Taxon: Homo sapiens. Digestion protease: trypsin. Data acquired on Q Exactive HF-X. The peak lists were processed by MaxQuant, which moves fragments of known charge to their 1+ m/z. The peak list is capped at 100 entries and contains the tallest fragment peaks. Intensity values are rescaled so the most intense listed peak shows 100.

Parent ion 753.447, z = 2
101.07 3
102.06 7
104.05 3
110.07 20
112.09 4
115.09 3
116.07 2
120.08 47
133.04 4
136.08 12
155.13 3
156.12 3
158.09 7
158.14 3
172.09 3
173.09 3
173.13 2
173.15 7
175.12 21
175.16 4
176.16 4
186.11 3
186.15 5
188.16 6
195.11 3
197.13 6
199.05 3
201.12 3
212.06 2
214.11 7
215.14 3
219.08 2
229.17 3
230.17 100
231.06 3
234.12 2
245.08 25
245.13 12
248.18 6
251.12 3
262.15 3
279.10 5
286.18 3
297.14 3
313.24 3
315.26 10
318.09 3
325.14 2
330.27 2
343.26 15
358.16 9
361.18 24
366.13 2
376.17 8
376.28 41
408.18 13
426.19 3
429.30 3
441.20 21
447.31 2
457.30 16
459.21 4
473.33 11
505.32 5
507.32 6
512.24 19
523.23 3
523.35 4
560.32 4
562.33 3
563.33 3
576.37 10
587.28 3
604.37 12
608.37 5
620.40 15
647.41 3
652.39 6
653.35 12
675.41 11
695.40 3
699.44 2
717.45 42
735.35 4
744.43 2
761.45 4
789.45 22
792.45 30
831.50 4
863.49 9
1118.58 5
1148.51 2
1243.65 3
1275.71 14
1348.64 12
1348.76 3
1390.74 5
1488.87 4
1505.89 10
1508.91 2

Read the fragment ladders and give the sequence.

With m/z 753.447 and charge 2+, the precursor has a neutral mass of 1504.879 Da.

The y series goes from the C-terminus, and its starting value is water plus a proton (19.018):
y1 376.28: +357.26 = K(+229.16)
y2 523.35: +147.07 = F
y3 620.40: +97.05 = P
y4 717.45: +97.05 = P
y5 831.50: +114.05 = N
What is left from the last y ion to MH+: 674.39 = an unread stretch

Series: b; read from: N-terminus; start: a proton (1.007):
b1 343.26: +342.25 = L/I with the terminal +229.16
b2 457.30: +114.04 = N
b3 604.37: +147.07 = F
b4 675.41: +71.04 = A
b5 789.45: +114.04 = N

The spectrum matches [+229.1629]-LNFANPPFK[+229.1629], whose calculated mass is 1504.881 Da. The ladders do not distinguish L from I.

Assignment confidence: 99%
Peak labels: tag ion (230.17), F immonium (120.08), y4 (717.45), y1 (376.28), b5 (789.45), b2 (457.30), y3 (620.40), b1 (343.26), b3 (604.37), b4 (675.41), precursor (1505.89), a1 (315.26), a3 (576.37), y5 (831.50), a5 (761.45), y2 (523.35), a2 (429.30), a4 (647.41), y4-H2O (699.44)